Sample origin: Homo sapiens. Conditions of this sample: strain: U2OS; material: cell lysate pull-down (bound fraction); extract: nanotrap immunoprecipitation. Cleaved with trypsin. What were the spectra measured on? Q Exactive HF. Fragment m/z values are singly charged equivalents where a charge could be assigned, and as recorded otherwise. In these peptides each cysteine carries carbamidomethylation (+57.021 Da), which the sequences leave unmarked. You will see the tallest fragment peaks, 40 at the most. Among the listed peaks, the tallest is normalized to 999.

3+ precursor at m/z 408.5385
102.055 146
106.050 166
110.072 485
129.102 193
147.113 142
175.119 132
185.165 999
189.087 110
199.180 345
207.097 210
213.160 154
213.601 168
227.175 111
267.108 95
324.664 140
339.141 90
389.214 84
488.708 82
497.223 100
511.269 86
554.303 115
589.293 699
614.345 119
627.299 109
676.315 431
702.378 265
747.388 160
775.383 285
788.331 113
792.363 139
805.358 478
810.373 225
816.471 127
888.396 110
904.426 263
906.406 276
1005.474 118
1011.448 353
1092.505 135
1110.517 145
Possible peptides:
1) LVSNHSLHETS [0.98]
Modified residues: none; Formula: C51H82N16O19; Calculated monoisotopic mass: 1222.5942 Da; Mass error: -0.4 ppm; Bonds covered: 5 of 10; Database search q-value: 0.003; From protein: Filamin-A (FLNA, P21333); Neutral mass: 1222.594 Da; Cleavage: one end was not made by the enzyme
Explained peaks: 102.055 E immonium, 106.050 y(1), 110.072 H immonium, 185.165 a(2), 189.087 y(2)-H2O, 207.097 y(2), 213.160 b(2), 267.108 internal-HE, 339.141 internal-SNH, 497.223 y(9)-H2O²⁺, 792.363 y(7)-H2O, 810.373 y(7), 906.406 y(8)-H2O, 1011.448 y(9), 1092.505 y(10)-H2O, 1110.517 y(10)